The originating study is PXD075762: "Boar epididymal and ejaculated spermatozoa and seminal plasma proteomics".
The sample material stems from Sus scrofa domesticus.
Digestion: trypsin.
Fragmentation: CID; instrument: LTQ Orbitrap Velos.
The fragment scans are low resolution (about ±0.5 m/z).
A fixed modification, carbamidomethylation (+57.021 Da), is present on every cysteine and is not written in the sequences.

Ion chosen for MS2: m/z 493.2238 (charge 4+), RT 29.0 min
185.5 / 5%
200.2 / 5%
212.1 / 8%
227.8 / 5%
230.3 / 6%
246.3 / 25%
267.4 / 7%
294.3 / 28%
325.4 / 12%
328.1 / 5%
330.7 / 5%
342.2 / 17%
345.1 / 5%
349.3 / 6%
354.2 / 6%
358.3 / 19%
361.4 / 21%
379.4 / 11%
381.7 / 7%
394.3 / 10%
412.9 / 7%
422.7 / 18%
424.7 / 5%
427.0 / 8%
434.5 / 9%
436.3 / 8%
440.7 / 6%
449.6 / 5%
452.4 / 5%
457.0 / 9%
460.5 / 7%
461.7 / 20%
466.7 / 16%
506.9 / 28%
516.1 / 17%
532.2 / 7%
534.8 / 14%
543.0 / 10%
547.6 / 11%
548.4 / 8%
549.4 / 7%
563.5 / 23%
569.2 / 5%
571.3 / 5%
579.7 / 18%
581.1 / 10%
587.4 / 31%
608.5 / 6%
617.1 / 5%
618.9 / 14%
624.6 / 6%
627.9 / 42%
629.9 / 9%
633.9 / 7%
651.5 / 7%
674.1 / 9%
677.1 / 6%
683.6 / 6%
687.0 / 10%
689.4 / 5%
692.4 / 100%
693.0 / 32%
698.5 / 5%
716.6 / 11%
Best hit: KPM(ox)SWHDNLEEPEDAR (confidence 98%)
Modified residues: oxidation on M3
Chemical formula: C83H124N24O30S
Precursor mass error: +1.3 ppm
Explained intensity: 41%
Bonds covered: 7 of 15
Precursor neutral mass: 1968.866 Da
Labelled peaks:
185.5 / 5% (unknown)
200.2 / 5% (unknown)
212.1 / 8% (unknown)
227.8 / 5% (unknown)
230.3 / 6% (unknown)
246.3 / 25% (y2)
267.4 / 7% (unknown)
294.3 / 28% (y5²⁺)
325.4 / 12% (unknown)
328.1 / 5% (unknown)
330.7 / 5% (unknown)
342.2 / 17% (unknown)
345.1 / 5% (unknown)
349.3 / 6% (unknown)
354.2 / 6% (unknown)
358.3 / 19% (unknown)
361.4 / 21% (y3)
379.4 / 11% (unknown)
381.7 / 7% (unknown)
394.3 / 10% (unknown)
412.9 / 7% (unknown)
422.7 / 18% (unknown)
424.7 / 5% (unknown)
427.0 / 8% (unknown)
434.5 / 9% (unknown)
436.3 / 8% (unknown)
440.7 / 6% (unknown)
449.6 / 5% (unknown)
452.4 / 5% (unknown)
457.0 / 9% (unknown)
460.5 / 7% (b4)
461.7 / 20% (unknown)
466.7 / 16% (unknown)
506.9 / 28% (b8²⁺)
516.1 / 17% (unknown)
532.2 / 7% (unknown)
534.8 / 14% (unknown)
543.0 / 10% (unknown)
547.6 / 11% (unknown)
548.4 / 8% (unknown)
549.4 / 7% (unknown)
563.5 / 23% (b9²⁺)
569.2 / 5% (unknown)
571.3 / 5% (unknown)
579.7 / 18% (unknown)
581.1 / 10% (unknown)
587.4 / 31% (y5)
608.5 / 6% (unknown)
617.1 / 5% (unknown)
618.9 / 14% (b10-H2O²⁺)
624.6 / 6% (unknown)
627.9 / 42% (b10²⁺)
629.9 / 9% (unknown)
633.9 / 7% (unknown)
651.5 / 7% (unknown)
674.1 / 9% (unknown)
677.1 / 6% (unknown)
683.6 / 6% (unknown)
687.0 / 10% (unknown)
689.4 / 5% (unknown)
692.4 / 100% (b11²⁺)
693.0 / 32% (unknown)
698.5 / 5% (y6-H2O)
716.6 / 11% (y6)